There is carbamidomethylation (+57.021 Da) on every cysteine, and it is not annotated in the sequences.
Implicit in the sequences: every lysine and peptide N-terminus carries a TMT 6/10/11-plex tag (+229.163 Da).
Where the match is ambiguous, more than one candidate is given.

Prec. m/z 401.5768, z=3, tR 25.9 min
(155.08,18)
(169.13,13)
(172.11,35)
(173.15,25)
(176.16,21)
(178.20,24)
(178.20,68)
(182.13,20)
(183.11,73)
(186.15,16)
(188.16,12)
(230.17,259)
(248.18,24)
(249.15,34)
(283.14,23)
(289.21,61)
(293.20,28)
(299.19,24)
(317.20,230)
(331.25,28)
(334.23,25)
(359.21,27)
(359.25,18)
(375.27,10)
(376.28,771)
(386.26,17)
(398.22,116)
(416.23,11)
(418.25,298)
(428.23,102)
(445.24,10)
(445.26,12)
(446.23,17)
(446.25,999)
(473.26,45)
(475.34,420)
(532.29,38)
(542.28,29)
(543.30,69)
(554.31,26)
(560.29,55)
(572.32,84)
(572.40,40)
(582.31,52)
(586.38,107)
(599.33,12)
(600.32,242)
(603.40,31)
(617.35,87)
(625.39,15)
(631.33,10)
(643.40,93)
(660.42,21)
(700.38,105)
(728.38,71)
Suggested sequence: SEPGQVK (99%)
Mods: only the fixed ones
Precursor error: +1.1 ppm
Share of listed intensity explained: 80%
Backbone bonds with an ion: 6 of 6
Order taken from the database: none
Ion assignments: {"int. PG": 155.08, "cleaved tag": 230.17, "int. PGQ": 283.14, "a1": 289.21, "b1": 317.20, "y1-NH3": 359.25, "y1": 376.28, "a2": 418.25, "b2-H2O": 428.23, "b2": 446.25, "y2": 475.34, "b3": 543.30, "a4": 572.32, "b4-H2O": 582.31, "y3-NH3": 586.38, "b4": 600.32, "y3": 603.40, "y4-NH3": 643.40, "y4": 660.42, "a5": 700.38, "b5": 728.38}

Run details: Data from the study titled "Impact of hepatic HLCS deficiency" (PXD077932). Sample species: Mus musculus. Recorded for this sample: run type: fraction series; material: liver; genotype: Hlcs floxed; time: 24 h fasted; tmt mix: eGFP-injected control and iCre-injected Hlcs liver knockout; fraction: 17. The proteins were cleaved with trypsin. Acquired on Orbitrap Fusion Lumos with HCD.